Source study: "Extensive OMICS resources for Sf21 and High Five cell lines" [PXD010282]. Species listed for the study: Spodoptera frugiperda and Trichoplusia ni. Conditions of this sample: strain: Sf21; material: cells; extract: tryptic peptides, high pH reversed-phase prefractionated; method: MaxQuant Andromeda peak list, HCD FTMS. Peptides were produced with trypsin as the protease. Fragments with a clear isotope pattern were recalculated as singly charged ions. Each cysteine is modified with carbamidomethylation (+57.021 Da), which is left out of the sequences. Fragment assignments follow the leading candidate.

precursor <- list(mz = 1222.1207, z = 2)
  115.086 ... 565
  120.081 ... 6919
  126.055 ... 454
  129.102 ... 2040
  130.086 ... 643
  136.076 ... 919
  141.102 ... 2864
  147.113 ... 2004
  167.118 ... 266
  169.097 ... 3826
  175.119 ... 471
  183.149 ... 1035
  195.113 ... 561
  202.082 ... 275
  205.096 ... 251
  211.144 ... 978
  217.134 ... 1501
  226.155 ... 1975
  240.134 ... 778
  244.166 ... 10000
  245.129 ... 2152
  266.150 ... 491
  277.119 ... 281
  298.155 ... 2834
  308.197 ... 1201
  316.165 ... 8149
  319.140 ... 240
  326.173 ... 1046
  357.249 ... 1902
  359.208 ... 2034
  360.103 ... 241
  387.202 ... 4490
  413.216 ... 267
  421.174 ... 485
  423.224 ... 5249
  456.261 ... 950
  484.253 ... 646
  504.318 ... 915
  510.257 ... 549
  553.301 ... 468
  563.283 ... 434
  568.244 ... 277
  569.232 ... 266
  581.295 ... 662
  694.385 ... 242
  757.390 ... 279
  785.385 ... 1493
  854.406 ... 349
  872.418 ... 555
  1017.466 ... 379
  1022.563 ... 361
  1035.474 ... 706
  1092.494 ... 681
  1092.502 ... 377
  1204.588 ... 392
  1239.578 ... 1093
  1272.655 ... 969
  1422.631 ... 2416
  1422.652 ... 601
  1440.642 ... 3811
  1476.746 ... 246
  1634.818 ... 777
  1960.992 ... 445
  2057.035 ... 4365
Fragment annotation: 147.113 y1 +K; 244.166 y2 +P; 357.249 y3 +L; 504.318 y4 +F; 1022.563 y9; 1272.655 y11 +SY; 1476.746 y13 +GF; 1634.818 y15 +SA; 2057.035 y19; 169.097 b2 +AP; 316.165 b3 +F; 387.202 b4 +A; 484.253 b5 +P; 694.385 b7 +PL; 129.102 y1-H2O; 130.086 y1-NH3; 226.155 y2-H2O; 298.155 b3-H2O; 141.102 a2; 359.208 a4; 456.261 a5; 167.118 int. PP-CO; 183.149 int. PL-CO; 195.113 int. PP; 202.082 int. NS; 205.096 int. GF; 211.144 int. PL; 217.134 int. PF-CO; 245.129 int. PF; 266.150 int. APP; 308.197 int. PPL; 319.140 int. GFN; 326.173 int. PLD; 413.216 int. PFAP; 423.224 int. PPLD; 510.257 int. PPLDS; 581.295 int. PPLDSA; 120.081 imm. F; 136.076 imm. Y
Proposed peptide: APFAPPLDSAGFSYGFNSLFLPK (prob. 0.99)
Modifications: none | Elemental formula: C119H167N25O31 | Calculated monoisotopic mass: 2442.2260 Da | Precursor error: +0.4 ppm | Explained intensity: 81% | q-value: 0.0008 | Measured neutral mass: 2442.227 Da | Stretches of unproven order: A1-P2, P6-L7, S9-A10, G11-F12, S13-Y14, G15-L19